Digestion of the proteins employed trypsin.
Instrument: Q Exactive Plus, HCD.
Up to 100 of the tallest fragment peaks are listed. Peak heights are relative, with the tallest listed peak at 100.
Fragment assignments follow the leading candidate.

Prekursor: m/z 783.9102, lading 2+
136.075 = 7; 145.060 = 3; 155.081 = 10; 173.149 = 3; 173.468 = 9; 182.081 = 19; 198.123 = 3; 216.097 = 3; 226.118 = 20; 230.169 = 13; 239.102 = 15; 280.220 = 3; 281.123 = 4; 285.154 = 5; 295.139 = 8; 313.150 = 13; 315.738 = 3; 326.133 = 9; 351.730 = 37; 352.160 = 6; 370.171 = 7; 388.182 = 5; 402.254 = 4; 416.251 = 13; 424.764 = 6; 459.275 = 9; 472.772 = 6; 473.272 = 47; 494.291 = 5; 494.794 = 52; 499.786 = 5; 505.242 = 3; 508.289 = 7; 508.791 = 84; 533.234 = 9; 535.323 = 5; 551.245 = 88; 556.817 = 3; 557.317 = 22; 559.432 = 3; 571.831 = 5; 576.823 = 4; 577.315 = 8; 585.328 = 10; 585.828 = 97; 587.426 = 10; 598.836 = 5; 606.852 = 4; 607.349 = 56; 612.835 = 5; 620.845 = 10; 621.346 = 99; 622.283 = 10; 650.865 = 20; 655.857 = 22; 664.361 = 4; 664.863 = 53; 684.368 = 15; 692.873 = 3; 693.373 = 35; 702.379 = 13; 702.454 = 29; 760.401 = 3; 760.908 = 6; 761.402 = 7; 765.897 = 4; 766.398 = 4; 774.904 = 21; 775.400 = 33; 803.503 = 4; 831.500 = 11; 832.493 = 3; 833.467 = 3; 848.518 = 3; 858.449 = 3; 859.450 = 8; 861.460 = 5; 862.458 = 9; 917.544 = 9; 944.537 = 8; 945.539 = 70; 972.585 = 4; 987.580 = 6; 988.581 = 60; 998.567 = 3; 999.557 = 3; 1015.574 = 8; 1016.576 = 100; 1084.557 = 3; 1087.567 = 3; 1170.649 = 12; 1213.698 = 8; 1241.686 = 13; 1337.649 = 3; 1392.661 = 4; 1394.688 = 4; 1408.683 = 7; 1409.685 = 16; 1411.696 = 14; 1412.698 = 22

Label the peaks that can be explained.
136.075 immonium Y
145.060 int(SG)
155.081 int(PG)
182.081 y1
216.097 int(GAS)
226.118 int(APG)
230.169 tag ion
239.102 y2
313.150 int(PGAS)
326.133 y3
370.171 int(PGASG)
499.786 b5-H2O^2
508.791 b5^2
533.234 y6-H2O
551.245 y6
557.317 b6^2
559.432 a1
576.823 b7-H2O^2
577.315 b7-NH3^2
585.828 b7^2
587.426 b1
612.835 b8-NH3^2
621.346 b8^2
622.283 y7
655.857 b9-H2O^2
664.863 b9^2
684.368 b10-H2O^2
693.373 b10^2
702.454 b2
774.904 precursor-H2O^2
775.400 precursor-NH3^2
803.503 a3
831.500 b3
917.544 a4
945.539 b4
988.581 a5
998.567 b5-H2O
999.557 b5-NH3
1016.576 b5
1170.649 b7
1213.698 a8
1241.686 b8

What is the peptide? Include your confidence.
1. [TMT6plex]-K[TMT6plex]DENAPGASGY - very high, 99%

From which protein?
Clathrin light chain (CTHT_0067810, G0SGW5, Chaetomium thermophilum), residues 232 to 242.

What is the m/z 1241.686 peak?
m/z 1241.686 is assigned as b8, that is, the first 8 residues (KDENAPGA), charge 1+.